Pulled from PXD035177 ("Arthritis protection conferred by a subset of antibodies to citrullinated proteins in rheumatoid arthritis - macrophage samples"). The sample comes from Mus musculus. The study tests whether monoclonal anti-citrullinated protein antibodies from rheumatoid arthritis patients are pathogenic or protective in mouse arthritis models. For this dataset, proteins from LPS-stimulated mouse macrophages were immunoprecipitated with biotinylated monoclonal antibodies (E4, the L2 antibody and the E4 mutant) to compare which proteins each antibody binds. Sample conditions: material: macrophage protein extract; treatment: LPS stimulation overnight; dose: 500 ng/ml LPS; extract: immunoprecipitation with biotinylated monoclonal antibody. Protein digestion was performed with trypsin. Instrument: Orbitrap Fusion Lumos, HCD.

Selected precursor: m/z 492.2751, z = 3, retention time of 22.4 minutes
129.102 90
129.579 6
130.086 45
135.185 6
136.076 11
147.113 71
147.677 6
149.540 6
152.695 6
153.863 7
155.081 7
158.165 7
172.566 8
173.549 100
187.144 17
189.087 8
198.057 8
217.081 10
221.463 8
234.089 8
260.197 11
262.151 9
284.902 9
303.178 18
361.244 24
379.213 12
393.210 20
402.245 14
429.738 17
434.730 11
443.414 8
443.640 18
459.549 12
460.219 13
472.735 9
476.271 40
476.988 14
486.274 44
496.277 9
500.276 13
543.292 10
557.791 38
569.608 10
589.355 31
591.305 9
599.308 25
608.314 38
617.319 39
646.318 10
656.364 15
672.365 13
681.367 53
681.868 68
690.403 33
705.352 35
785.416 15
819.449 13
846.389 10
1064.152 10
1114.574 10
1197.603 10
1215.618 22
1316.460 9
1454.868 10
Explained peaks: {"y1": 147.113, "y2": 260.197, "y3": 361.244, "y4": 476.271, "y5": 589.355, "y6": 690.403, "y7": 819.449, "y10^2": 617.319, "y11^2": 681.367, "b6": 785.416, "b6^2": 393.210, "b8^2": 500.276, "b9": 1114.574, "b9^2": 557.791, "b10": 1215.618, "b10^2": 608.314, "y1-H2O": 129.102, "y1-NH3": 130.086, "y11-H2O^2": 672.365, "b7-H2O^2": 434.730, "b10-H2O": 1197.603, "b10-H2O^2": 599.308, "precursor-H2O^3": 486.274, "internal DT-CO": 189.087, "internal DT": 217.081, "internal KREE": 543.292, "y11^2 13C": 681.868}
Leading candidate: LKREEETLDTIK
Reliability: 99%
PTMs: none | Theoretical neutral mass: 1473.8039 Da | Precursor error: -0.3 ppm | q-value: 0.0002 | Measured neutral mass: 1473.803 Da | Order taken from the database: R3-E5